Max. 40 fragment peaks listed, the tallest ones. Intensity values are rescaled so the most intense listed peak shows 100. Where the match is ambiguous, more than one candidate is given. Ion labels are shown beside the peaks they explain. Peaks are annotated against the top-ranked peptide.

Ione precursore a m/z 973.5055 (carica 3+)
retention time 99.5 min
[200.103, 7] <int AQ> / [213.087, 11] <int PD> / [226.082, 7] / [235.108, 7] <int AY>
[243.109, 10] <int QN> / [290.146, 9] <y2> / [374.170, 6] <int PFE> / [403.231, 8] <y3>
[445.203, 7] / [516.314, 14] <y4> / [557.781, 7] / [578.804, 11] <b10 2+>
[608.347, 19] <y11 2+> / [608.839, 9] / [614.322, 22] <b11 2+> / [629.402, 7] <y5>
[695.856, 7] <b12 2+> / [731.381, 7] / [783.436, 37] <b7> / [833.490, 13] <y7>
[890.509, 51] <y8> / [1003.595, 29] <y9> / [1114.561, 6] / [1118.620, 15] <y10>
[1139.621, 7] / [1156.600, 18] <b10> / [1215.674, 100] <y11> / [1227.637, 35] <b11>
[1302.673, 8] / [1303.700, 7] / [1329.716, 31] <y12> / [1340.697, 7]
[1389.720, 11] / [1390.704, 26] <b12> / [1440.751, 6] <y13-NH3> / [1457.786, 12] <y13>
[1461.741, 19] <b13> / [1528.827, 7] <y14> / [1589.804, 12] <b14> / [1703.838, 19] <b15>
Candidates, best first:
* ISTDRPIPFEAYAQNPDLGGFILIDR (high, 99%)
Molecular formula: C133H204N34O40 | Calculated mass: 2917.4974 Da | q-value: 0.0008 | Organism: Paracoccus denitrificans | Neutral mass: 2917.495 Da | Residues whose order the peaks leave open: I1-I7, P8-E10, G20-F21, D25-R26

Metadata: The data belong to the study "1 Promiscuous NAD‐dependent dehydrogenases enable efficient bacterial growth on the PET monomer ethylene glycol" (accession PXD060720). Sample from Paracoccus denitrificans SD1. Digestion was done with trypsin. Tandem mass spectra were obtained on Orbitrap Exploris 480 by means of HCD fragmentation.